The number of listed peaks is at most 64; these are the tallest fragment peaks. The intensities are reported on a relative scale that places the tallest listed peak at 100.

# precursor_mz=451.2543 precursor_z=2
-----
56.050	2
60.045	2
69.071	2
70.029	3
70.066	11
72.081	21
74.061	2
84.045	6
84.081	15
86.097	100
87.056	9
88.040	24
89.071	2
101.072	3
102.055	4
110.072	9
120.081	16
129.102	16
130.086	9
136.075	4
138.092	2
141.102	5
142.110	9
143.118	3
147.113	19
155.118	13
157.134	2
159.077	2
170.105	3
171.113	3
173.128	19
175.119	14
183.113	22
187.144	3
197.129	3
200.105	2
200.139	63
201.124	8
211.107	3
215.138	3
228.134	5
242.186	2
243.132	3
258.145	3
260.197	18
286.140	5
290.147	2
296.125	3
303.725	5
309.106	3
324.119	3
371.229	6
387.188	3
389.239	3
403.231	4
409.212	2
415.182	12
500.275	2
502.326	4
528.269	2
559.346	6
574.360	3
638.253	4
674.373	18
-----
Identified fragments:
| m/z | ion |
|---|---|
| 147.113 | y(1)+ +K |
| 260.197 | y(2)+ +I |
| 389.239 | y(3)+ +E |
| 502.326 | y(4)+ +L |
| 559.346 | y(5)+ +G |
| 674.373 | y(6)+ +D |
| 228.134 | b(2)+ +NL |
| 129.102 | y(1)-H2O+ |
| 130.086 | y(1)-NH3+ |
| 242.186 | y(2)-H2O+ |
| 371.229 | y(3)-H2O+ |
| 211.107 | b(2)-NH3+ |
| 87.056 | a(1)+ |
| 200.139 | a(2)+ |
| 143.118 | internal GL-CO |
| 171.113 | internal GL |
| 215.138 | internal LE-CO |
| 243.132 | internal LE |
| 286.140 | internal LDG |
| 415.182 | internal DGLE |
| 84.045 | imm(E-H2O) |
| 84.081 | imm(K-NH3) |
| 86.097 | imm(L/I) |
| 88.040 | imm(D) |
| 102.055 | imm(E) |
Peptide call: NLDGLEIK
Confidence: confident
Chemical formula: C39H68N10O14 | Calculated monoisotopic mass: 900.4916 Da | Error: +2.7 ppm | Share of listed intensity explained: 61% | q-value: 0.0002 | Protein match: Leucine--tRNA ligase (leuS, A0ABN9YPF6) | Position in protein: 788-795

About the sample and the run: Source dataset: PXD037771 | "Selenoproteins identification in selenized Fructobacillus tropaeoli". The biological source of the sample is Fructobacillus tropaeoli. Conditions of this sample: strain: CRL 2034; material: cell-free extract; medium: MRSf; time: 24 h growth; extract: size-exclusion chromatography selenium peak fraction, trypsin digest. Protease used: trypsin. Fragmentation by HCD; spectra measured on Q Exactive HF.